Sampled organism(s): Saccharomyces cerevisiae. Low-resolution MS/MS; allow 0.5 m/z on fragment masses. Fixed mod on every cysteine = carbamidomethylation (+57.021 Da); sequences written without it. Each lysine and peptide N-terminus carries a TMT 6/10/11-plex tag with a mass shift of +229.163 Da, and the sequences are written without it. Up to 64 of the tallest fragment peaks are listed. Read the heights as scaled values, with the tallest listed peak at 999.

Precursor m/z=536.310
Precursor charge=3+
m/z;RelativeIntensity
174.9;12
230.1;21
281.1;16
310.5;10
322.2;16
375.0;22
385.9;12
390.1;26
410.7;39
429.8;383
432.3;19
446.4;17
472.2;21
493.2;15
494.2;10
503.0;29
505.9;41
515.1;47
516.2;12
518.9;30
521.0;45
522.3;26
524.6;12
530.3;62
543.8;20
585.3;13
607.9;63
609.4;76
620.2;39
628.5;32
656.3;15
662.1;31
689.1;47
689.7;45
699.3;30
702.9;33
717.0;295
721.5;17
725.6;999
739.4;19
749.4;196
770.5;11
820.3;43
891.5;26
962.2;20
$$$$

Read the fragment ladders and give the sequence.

Precursor m/z 536.310, charge 3+, neutral mass 1605.908 Da.

For the b series, read from the N-terminus and start from a proton (1.007):
b1 390.1: +389.1 = C(+57.02) with the terminal +229.16
b2 521.0: +130.9 = M
b3 620.2: +99.2 = V
b4 749.4: +129.2 = E
b5 820.3: +70.9 = A
b6 891.5: +71.2 = A
b7 962.2: +70.7 = A
Delta mass, final b ion to full peptide (MH+ minus water): 626.7 = a gap, not read here

That gives CMVEAAA<626.7>; these steps do not settle the rest.

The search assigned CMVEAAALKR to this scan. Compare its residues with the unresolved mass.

- LK(tmt)R: calculated 626.443, observed 626.7
The whole peptide comes to 1605.910 Da, against 1605.908 measured.

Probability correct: 0.99
Peak identities: {"y6++": 429.8, "b9++": 717.0, "b4": 749.4, "y9++": 609.4, "b2": 521.0, "b5": 820.3, "b5++": 410.7, "b3": 620.2, "y4-NH3": 699.3, "b6": 891.5, "b1": 390.1, "b7": 962.2}